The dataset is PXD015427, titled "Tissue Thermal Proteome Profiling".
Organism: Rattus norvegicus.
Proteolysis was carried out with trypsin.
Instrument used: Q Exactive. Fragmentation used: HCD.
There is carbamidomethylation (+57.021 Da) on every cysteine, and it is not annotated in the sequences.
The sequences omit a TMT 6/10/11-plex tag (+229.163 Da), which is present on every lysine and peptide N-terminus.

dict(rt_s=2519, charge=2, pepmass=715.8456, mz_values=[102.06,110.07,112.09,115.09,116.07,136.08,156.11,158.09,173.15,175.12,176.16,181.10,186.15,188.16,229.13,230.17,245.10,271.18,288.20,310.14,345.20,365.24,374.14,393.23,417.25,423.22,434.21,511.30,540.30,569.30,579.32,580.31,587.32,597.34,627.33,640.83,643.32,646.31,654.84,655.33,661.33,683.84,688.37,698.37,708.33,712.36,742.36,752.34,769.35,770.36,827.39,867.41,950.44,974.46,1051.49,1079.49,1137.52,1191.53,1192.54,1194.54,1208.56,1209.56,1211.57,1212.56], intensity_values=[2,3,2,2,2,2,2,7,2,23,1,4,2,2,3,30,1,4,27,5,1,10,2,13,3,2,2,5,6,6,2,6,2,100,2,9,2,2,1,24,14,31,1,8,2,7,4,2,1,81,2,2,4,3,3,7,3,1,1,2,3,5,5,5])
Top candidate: YFDDPM(ox)ELR [high]
PTMs: oxidation on M6 | Chemical formula: C61[13C]4H96N13[15N]O20S | Precursor error: +1.1 ppm | Share of listed intensity explained: 79% | Bonds covered: 8 of 8 | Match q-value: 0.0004 | Source protein: ADP-ribosylation factor GTPase-activating protein 3 (Arfgap3, Q4KLN7) | Protein positions: 365-373 | Taxon: Rattus norvegicus | Precursor neutral mass: 1429.677 Da
Peak annotations:
* 102.06 = immonium E
* 112.09 = immonium R-NH3
* 136.08 = immonium Y
* 158.09 = y1-NH3
* 175.12 = y1
* 230.17 = tag ion
* 245.10 = int(PM(ox))
* 271.18 = y2-NH3
* 288.20 = y2
* 365.24 = a1
* 374.14 = int(PM(ox)E)
* 393.23 = b1
* 417.25 = y3
* 540.30 = b2
* 597.34 = y5-CH4SO
* 627.33 = a3
* 643.32 = y5-H2O
* 655.33 = b3
* 661.33 = y5
* 683.84 = precursor-CH4SO(2+)
* 712.36 = y6-CH4SO
* 742.36 = a4
* 752.34 = b4-H2O
* 770.36 = b4
* 827.39 = y7-CH4SO
* 867.41 = b5
* 950.44 = b6-CH4SO
* 974.46 = y8-CH4SO
* 1079.49 = b7-CH4SO